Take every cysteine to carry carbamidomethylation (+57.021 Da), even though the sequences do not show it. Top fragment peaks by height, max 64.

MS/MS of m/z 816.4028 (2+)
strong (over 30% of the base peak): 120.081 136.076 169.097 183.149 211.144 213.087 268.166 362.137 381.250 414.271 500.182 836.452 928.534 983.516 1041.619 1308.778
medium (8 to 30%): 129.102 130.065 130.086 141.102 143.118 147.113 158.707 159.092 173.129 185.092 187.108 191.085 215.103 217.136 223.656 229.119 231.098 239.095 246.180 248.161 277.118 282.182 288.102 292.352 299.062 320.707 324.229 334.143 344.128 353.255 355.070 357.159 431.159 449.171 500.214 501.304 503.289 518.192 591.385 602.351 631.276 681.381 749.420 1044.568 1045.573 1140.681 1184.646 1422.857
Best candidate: [Acetyl]-TSMSSLFSFTSPAVK
Confidence in the match: 0.99
Calculated mass: 1630.7913 Da
Bond coverage: 11 of 14
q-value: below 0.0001
Protein: Mothers against decapentaplegic homolog (A0A8C4GLS6)
Residues: 2-16
Taxon: Dicentrarchus labrax
Order taken from the database: T1-S2, S5-L6, P12-A13
Peak identities: 268.166 = internal-PAV | 120.081 = immonium F | 414.271 = y4 | 983.516 = y9 | 362.137 = b3 | 836.452 = y8 | 213.087 = b2-18 | 129.102 = y1-18 | 449.171 = b4 | 518.192 = b5-18 | 631.276 = b6-18 | 231.098 = b2 | 749.420 = y7 | 147.113 = y1 | 334.143 = a3 | 501.304 = y5 | 431.159 = b4-18 | 130.086 = y1-17 | 344.128 = b3-18 | 246.180 = y2 | 602.351 = y6

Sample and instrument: The sample was sourced from Dicentrarchus labrax. Experimental condition: material: liver; time: 85 days of feeding. Proteolytic enzyme: trypsin. Instrument for these spectra: Q Exactive.